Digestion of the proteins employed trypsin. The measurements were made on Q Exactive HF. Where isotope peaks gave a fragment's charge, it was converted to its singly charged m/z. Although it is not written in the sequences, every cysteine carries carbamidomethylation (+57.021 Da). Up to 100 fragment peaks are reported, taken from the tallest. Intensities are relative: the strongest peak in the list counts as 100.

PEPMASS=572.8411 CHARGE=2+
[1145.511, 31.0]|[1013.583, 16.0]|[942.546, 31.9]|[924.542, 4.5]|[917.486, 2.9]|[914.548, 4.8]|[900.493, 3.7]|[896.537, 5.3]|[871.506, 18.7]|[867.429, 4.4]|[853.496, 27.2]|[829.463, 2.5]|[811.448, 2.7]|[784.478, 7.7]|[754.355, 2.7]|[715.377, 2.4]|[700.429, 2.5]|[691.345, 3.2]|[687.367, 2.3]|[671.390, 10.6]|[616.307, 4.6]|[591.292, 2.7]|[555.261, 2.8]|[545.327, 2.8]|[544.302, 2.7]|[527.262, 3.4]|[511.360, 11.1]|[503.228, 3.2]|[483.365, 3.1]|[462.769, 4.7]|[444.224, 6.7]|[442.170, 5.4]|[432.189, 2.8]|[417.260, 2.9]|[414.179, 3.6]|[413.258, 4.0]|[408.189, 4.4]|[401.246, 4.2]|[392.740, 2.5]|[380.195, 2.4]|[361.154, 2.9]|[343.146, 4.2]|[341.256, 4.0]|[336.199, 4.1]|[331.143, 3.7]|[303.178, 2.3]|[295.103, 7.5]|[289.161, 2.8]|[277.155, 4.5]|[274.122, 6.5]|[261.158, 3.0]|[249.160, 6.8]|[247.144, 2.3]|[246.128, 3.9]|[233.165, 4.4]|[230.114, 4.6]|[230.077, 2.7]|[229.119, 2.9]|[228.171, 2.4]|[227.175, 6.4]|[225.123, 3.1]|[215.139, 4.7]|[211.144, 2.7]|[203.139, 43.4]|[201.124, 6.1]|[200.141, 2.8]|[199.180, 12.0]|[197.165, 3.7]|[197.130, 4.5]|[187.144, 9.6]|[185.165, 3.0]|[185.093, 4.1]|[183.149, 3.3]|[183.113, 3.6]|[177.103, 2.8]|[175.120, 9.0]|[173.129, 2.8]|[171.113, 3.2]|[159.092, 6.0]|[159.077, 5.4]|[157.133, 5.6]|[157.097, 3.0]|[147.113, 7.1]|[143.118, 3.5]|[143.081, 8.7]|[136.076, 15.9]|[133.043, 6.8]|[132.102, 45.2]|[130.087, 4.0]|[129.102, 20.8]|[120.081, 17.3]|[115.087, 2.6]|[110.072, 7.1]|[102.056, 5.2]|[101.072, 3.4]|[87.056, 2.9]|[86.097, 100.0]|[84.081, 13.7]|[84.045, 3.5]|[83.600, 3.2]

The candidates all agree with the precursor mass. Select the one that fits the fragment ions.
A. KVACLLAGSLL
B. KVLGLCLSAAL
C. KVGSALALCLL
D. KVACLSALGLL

B, that is, KVLGLCLSAAL.

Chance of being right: 0.99
Interpreted peaks: 84.081 [K-17 immonium], 86.097 [L/I immonium], 115.087 [internal-AA-28], 132.102 [y1], 133.043 [C(cam) immonium], 143.081 [internal-AA], 143.118 [internal-LG-28], 159.077 [internal-SA], 171.113 [internal-LG], 173.129 [internal-LS-28], 183.113 [internal-LS-18], 201.124 [internal-LS], 203.139 [y2], 211.144 [b2-17], 228.171 [b2], 230.114 [internal-SAA], 246.128 [internal-LC-28], 274.122 [internal-LC], 331.143 [internal-GLC], 336.199 [b6^2], 341.256 [b3], 343.146 [internal-CLS-18], 361.154 [internal-CLS], 392.740 [b7^2], 432.189 [internal-CLSA], 462.769 [b9-18^2], 483.365 [a5], 511.360 [b5], 616.307 [y6-18], 671.390 [b6], 784.478 [b7], 853.496 [b8-18], 871.506 [b8], 914.548 [a9], 924.542 [b9-18], 942.546 [b9], 1013.583 [b10]